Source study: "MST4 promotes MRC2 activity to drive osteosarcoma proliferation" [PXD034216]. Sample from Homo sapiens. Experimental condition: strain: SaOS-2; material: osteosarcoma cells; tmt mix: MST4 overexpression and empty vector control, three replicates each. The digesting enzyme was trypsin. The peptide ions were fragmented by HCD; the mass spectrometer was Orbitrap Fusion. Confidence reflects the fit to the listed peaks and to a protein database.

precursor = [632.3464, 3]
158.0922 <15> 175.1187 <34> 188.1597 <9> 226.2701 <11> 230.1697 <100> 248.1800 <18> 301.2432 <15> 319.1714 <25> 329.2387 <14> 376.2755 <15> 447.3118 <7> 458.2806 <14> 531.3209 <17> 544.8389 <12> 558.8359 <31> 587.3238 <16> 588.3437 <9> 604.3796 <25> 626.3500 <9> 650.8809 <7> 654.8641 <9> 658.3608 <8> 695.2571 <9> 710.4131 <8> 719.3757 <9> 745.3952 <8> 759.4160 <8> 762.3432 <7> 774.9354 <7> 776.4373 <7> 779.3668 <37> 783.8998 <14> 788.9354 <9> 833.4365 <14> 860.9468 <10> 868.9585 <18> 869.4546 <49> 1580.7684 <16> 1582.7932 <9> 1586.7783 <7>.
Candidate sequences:
- (+229.16)-VEQ(+0.98)ATK(+229.16)PSFESGR (confidence 99%)
Molecular formula: C77[13C]8H137N19[15N]2O27
Theoretical neutral mass: 1894.0202 Da
Share of listed intensity explained: 57%
Backbone bonds with an ion: 9 of 12
Matched peaks:
175.1187	y1 +R
319.1714	y3 +SG
779.3668	y7
654.8641	y10^2 +ATK(+229.16)
719.3757	y11^2 +Q(+0.98)
783.8998	y12^2 +E
329.2387	b1 +(+229.16)-V
458.2806	b2 +E
587.3238	b3 +Q(+0.98)
658.3608	b4 +A
759.4160	b5 +T
558.8359	b6^2 +K(+229.16)
650.8809	b8^2 +PS
788.9354	b10^2 +FE
158.0922	y1-17
762.3432	y7-17
301.2432	a1
626.3500	prec-18^3
230.1697	cleaved tag